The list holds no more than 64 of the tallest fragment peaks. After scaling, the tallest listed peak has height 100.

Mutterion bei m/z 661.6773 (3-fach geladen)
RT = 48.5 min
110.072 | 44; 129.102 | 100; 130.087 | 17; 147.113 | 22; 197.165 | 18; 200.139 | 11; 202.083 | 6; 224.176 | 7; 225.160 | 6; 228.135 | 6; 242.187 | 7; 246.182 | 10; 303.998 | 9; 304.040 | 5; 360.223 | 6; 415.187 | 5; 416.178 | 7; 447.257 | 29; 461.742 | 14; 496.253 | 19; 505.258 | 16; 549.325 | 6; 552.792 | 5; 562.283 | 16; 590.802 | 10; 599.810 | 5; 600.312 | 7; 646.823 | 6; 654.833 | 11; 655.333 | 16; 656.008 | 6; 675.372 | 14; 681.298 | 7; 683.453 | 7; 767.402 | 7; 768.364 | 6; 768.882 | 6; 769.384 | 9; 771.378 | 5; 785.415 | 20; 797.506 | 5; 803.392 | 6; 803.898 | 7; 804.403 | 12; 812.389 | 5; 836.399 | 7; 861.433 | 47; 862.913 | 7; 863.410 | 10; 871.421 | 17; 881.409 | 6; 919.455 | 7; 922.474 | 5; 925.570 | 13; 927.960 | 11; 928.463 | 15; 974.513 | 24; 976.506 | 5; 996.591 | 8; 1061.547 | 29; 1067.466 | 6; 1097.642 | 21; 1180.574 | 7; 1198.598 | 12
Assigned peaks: y1 147.113, y2 246.182, y3 360.223, y4 447.257, y5 562.283, y6 675.372, y7 804.403, y8 861.433, y9 974.513, y10 1061.547, y11 1198.598, y11++ 599.810, y14++ 771.378, y16++ 871.421, y17++ 927.960, b2 242.187, b7 785.415, b8 922.474, b8++ 461.742, b9++ 505.258, b12++ 654.833, b14++ 768.882, y1-H2O 129.102, y1-NH3 130.087, y11-H2O++ 590.802, y16-NH3++ 862.913, y17-NH3++ 919.455, b2-H2O 224.176, b2-NH3 225.160, b7-H2O 767.402, b9-H2O++ 496.253, b10-H2O++ 552.792, b15-H2O++ 803.392, b15-NH3++ 803.898, parent-NH3+++ 656.008, int SN 202.083, int AENT 416.178, Imm-H 110.072, y11++ 13C 600.312, b12++ 13C 655.333, b14++ 13C 769.384, y16-NH3++ 13C 863.410, y17++ 13C 928.463
Best match: KLAENTQHSLGEIDSNVK - secure, 99%
Calculated mass: 1982.0069 Da
Error: +1.6 ppm
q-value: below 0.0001
Taxon: Helicobacter cinaedi
Order taken from the database: A3-E4, N5-Q7

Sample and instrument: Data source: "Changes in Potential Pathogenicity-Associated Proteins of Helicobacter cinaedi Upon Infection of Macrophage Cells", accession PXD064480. In terms of species, the sample is from Helicobacter cinaedi CCUG 18818 = ATCC BAA-847. Bacterial cells lysed in SDS/urea, reduced with DTT, alkylated with iodoacetamide, trypsin digested, StageTip desalted; nanoLC on 50 cm C18 column, Q Exactive HF-X DDA top-15 HCD; Mascot and X! Tandem search. Conditions of this sample: strain: ATCC BAA-847. Protein digestion was performed with trypsin.